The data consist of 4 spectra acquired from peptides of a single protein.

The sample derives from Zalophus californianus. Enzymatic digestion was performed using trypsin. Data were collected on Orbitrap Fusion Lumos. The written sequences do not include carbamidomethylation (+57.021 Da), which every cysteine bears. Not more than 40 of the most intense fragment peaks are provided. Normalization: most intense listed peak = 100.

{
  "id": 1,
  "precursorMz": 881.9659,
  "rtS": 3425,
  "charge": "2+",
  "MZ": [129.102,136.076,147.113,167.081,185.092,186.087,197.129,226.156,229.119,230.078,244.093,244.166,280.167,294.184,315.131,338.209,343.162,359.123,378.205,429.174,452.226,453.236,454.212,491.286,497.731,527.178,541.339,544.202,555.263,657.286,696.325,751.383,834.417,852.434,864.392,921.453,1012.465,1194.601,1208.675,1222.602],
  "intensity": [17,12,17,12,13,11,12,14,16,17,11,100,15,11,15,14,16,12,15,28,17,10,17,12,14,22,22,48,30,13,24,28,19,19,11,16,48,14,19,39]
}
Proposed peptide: PPVCTPVTCPLPSIPK (prob. 0.99)
Fragment ions: 129.102 [y1-H2O+] | 147.113 [y1+] | 167.081 [int(PS-H2O)] | 185.092 [int(PS)] | 197.129 [int(PV)] | 226.156 [y2-H2O+] | 244.166 [y2+] | 294.184 [b3+] | 454.212 [b4+] | 541.339 [y5+] | 555.263 [b5+] | 751.383 [b7+] | 834.417 [b8-H2O+] | 852.434 [b8+] | 1012.465 [b9+] | 1194.601 [a11+] | 1208.675 [y11+] | 1222.602 [b11+]

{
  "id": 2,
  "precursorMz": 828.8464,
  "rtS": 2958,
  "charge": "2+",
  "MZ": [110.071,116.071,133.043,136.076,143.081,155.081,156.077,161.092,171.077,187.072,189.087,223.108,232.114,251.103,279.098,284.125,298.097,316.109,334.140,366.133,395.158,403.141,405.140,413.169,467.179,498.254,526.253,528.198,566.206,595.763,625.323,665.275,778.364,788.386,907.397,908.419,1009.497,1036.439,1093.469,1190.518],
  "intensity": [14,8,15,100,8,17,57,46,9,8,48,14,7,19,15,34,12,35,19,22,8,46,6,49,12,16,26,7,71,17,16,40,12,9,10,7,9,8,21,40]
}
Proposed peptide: TSYDPGEEIVYSCH (prob. 0.99)
Fragment ions: 110.071 [imm. H] | 133.043 [imm. C(cam)] | 136.076 [imm. Y] | 155.081 [int(PG)] | 156.077 [y1+] | 161.092 [a2+] | 171.077 [b2-H2O+] | 187.072 [int(GE)] | 189.087 [b2+] | 223.108 [int(SY-CO)] | 251.103 [int(SY)] | 279.098 [int(YD)] | 284.125 [int(PGE)] | 298.097 [y2-H2O+] | 316.109 [y2+] | 334.140 [b3-H2O+] | 366.133 [int(SYD)] | 403.141 [y3+] | 413.169 [int(PGEE)] | 467.179 [b4+] | 526.253 [int(PGEEI)] | 566.206 [y4+] | 595.763 [y10++] | 625.323 [int(PGEEIV)] | 665.275 [y5+] | 778.364 [y6+] | 907.397 [y7+] | 1036.439 [y8+] | 1093.469 [y9+] | 1190.518 [y10+]

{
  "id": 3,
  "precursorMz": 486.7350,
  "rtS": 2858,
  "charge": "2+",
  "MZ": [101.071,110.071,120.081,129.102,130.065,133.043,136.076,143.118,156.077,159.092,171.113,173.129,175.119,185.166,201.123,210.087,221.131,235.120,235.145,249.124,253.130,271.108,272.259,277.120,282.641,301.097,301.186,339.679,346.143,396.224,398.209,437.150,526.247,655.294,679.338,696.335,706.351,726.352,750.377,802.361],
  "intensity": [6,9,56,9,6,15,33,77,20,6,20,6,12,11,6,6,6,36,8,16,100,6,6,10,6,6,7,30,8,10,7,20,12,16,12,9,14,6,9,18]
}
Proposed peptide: AVFECLPH (prob. 0.99)
Fragment ions: 110.071 [imm. H] | 120.081 [imm. F] | 133.043 [imm. C(cam)] | 143.118 [a2+] | 156.077 [y1+] | 171.113 [b2+] | 235.120 [y2-H2O+] | 249.124 [int(FE-CO)] | 253.130 [y2+] | 277.120 [int(FE)] | 437.150 [int(FEC)] | 526.247 [y4+] | 655.294 [y5+] | 802.361 [y6+]

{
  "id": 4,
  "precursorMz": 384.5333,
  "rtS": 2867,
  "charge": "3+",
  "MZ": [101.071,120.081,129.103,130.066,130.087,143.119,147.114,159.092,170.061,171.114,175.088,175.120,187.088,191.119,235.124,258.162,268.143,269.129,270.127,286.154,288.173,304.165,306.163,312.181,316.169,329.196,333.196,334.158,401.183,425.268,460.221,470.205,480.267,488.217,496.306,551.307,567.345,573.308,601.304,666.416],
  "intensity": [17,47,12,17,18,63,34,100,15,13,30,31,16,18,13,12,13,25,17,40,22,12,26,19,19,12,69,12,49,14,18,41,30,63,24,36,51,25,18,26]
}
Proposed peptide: ERN[Deamidated]SLAFWK (prob. 0.98)
Fragment ions: 120.081 [imm. F] | 129.103 [y1-H2O+] | 130.087 [y1-NH3+] | 147.114 [y1+] | 159.092 [imm. W] | 258.162 [a2+] | 268.143 [b2-H2O+] | 269.129 [b2-NH3+] | 286.154 [b2+] | 306.163 [int(FW-CO)] | 316.169 [y2-NH3+] | 333.196 [y2+] | 334.158 [int(FW)] | 401.183 [b3+] | 460.221 [a4+] | 470.205 [b4-H2O+] | 480.267 [y3+] | 488.217 [b4+] | 551.307 [y4+] | 573.308 [a5+] | 601.304 [b5+]

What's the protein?
Beta-2-glycoprotein 1 (APOH, A0A6J2FP10).

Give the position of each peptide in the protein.
TSYDPGEEIVYSCH (39-52), PPVCTPVTCPLPSIPK (134-149), AVFECLPH (170-177), ERNSLAFWK (328-336).

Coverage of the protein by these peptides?
47 out of 345 residues (14%).